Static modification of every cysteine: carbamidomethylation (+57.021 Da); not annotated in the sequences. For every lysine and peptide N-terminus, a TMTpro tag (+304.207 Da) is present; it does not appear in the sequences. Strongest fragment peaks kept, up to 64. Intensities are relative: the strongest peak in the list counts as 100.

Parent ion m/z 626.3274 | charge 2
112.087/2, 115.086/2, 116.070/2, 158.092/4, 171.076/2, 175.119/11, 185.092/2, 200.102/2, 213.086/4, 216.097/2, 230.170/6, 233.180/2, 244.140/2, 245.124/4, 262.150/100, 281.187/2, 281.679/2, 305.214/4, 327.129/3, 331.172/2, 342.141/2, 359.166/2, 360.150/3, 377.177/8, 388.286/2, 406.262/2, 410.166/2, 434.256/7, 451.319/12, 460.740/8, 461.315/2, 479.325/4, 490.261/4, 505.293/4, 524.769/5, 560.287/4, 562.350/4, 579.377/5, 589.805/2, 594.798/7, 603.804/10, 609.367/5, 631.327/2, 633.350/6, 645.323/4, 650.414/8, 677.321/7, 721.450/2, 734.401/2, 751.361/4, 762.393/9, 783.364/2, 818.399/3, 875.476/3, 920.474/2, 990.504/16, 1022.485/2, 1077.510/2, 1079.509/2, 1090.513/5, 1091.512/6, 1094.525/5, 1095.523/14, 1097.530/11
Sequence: EAQELN(deam)SR (0.99)
Modified residues: deamidation on N6
Molecular formula: C45[13C]7H87N13[15N]2O20
Calculated monoisotopic mass: 1250.6427 Da
Precursor mass error: -2.0 ppm
Bond coverage: 7 of 7
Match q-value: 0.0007
Protein: Laminin subunit alpha-5 (LAMA5, O15230)
Organism: Homo sapiens
Neutral mass: 1250.640 Da
Fragment annotation:
112.087/2 [Imm-R-NH3], 115.086/2 [unassigned], 116.070/2 [unassigned], 158.092/4 [y1-NH3], 171.076/2 [unassigned], 175.119/11 [y1], 185.092/2 [unassigned], 200.102/2 [int AQ], 213.086/4 [unassigned], 216.097/2 [unassigned], 230.170/6 [unassigned], 233.180/2 [unassigned], 244.140/2 [y2-H2O], 245.124/4 [y2-NH3], 262.150/100 [y2], 281.187/2 [unassigned], 281.679/2 [unassigned], 305.214/4 [cleaved tag], 327.129/3 [unassigned], 331.172/2 [unassigned], 342.141/2 [unassigned], 359.166/2 [y3-H2O], 360.150/3 [y3-NH3], 377.177/8 [y3], 388.286/2 [unassigned], 406.262/2 [a1], 410.166/2 [unassigned], 434.256/7 [b1], 451.319/12 [unassigned], 460.740/8 [unassigned], 461.315/2 [unassigned], 479.325/4 [unassigned], 490.261/4 [y4], 505.293/4 [b2], 524.769/5 [unassigned], 560.287/4 [unassigned], 562.350/4 [unassigned], 579.377/5 [unassigned], 589.805/2 [unassigned], 594.798/7 [unassigned], 603.804/10 [unassigned], 609.367/5 [unassigned], 631.327/2 [unassigned], 633.350/6 [b3], 645.323/4 [unassigned], 650.414/8 [unassigned], 677.321/7 [unassigned], 721.450/2 [unassigned], 734.401/2 [a4], 751.361/4 [unassigned], 762.393/9 [b4], 783.364/2 [unassigned], 818.399/3 [y7], 875.476/3 [b5], 920.474/2 [unassigned], 990.504/16 [b6], 1022.485/2 [unassigned], 1077.510/2 [unassigned], 1079.509/2 [unassigned], 1090.513/5 [unassigned], 1091.512/6 [unassigned], 1094.525/5 [unassigned], 1095.523/14 [unassigned], 1097.530/11 [unassigned]

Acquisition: Sample: Homo sapiens. Protein cleavage by trypsin. The fragmentation method was HCD, and the measurements were made on Orbitrap Exploris 480.